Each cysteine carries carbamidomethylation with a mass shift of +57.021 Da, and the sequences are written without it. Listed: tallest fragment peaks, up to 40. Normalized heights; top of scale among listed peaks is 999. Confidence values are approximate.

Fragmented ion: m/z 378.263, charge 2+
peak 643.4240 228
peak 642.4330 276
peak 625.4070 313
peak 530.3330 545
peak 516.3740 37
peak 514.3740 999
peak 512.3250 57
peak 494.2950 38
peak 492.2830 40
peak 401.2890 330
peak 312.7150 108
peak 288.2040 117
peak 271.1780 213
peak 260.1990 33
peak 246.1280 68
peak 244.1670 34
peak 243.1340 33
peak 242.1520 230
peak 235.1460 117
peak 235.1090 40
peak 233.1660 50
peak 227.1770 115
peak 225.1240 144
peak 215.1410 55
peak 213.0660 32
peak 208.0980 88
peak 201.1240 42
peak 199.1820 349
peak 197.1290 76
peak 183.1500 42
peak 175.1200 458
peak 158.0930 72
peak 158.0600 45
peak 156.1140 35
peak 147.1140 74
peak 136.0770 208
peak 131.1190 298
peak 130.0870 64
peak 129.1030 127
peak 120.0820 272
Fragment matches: [(175.1200, "y1"), (288.2040, "y2"), (401.2890, "y3"), (514.3740, "y4"), (242.1520, "b3"), (158.0930, "y1-NH3"), (271.1780, "y2-NH3")]
Leading candidate: GLAILIR
Certainty: 0.80
Alternative assignments: none
Observed mass: 754.511 Da

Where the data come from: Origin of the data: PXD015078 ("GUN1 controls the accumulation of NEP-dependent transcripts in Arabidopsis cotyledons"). Organism: Arabidopsis thaliana. Soluble protein extracts from 6-day-old seedlings grown on plates with or without the plastid translation inhibitor lincomycin were analysed by DDA proteomics to find chloroplast transit peptide fragments. Wild type and gun1 mutants were compared; the runs here are wild type (Col-0) only. The sample: strain: Col-0; genotype: wild type; material: seedlings (cotyledons); treatment: lincomycin; time: 6 days after sowing; extract: soluble protein fraction. Digestion: trypsin. The mass spectrometer was Q Exactive.